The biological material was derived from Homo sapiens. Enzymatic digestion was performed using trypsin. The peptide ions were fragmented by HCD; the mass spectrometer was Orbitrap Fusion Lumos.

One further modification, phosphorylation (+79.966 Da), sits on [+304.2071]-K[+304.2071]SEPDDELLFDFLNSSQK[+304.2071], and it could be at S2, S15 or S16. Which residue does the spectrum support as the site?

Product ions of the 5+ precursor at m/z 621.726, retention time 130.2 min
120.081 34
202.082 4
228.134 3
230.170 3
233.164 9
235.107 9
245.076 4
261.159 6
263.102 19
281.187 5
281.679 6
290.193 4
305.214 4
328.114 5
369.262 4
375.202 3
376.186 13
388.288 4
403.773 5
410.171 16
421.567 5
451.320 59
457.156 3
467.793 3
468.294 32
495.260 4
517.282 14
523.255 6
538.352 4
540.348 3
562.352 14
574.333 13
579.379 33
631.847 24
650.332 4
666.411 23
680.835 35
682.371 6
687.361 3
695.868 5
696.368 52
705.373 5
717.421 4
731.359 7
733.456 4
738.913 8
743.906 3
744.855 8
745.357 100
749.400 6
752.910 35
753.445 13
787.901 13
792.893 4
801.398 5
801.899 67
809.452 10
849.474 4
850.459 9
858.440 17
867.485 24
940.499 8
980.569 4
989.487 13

Site: S2. Peptide: [+304.2071]-K[+304.2071]S[+79.9663]EPDDELLFDFLNSSQK[+304.2071]. The observation of b6^2+ at 680.835, b7^2+ at 745.357 and b8^2+ at 801.899 is consistent with S2 and inconsistent with S15. On the basis of b6^2+ at 680.835, b7^2+ at 745.357 and b8^2+ at 801.899, the site that fits is S2, not S16.

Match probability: 99%
Assigned peaks: 120.081 [F immonium], 202.082 [int NS], 228.134 [int LN], 233.164 [int LF-CO], 235.107 [int FD-CO], 245.076 [int DE], 261.159 [int LF], 263.102 [int FD], 281.679 [y2-NH3^2+], 290.193 [y2^2+], 305.214 [tag ion], 328.114 [int PDD], 369.262 [b1^2+], 375.202 [int FLN], 376.186 [int LFD], 403.773 [b2-H3PO4^2+], 410.171 [int FDF], 451.320 [y1], 457.156 [int EPDD], 468.294 [b3-H3PO4^2+], 517.282 [b3^2+], 523.255 [int LFDF], 562.352 [y2-NH3], 574.333 [b5-H3PO4^2+], 579.379 [y2], 631.847 [b6-H3PO4^2+], 666.411 [y3], 680.835 [b6^2+], 696.368 [b7-H3PO4^2+], 745.357 [b7^2+], 752.910 [b8-H3PO4^2+], 753.445 [y4], 792.893 [b8-H2O^2+], 801.899 [b8^2+], 809.452 [b9-H3PO4^2+], 849.474 [y5-H2O], 850.459 [y5-NH3], 858.440 [b9^2+], 867.485 [y5], 940.499 [b11-H3PO4^2+], 980.569 [y6], 989.487 [b11^2+]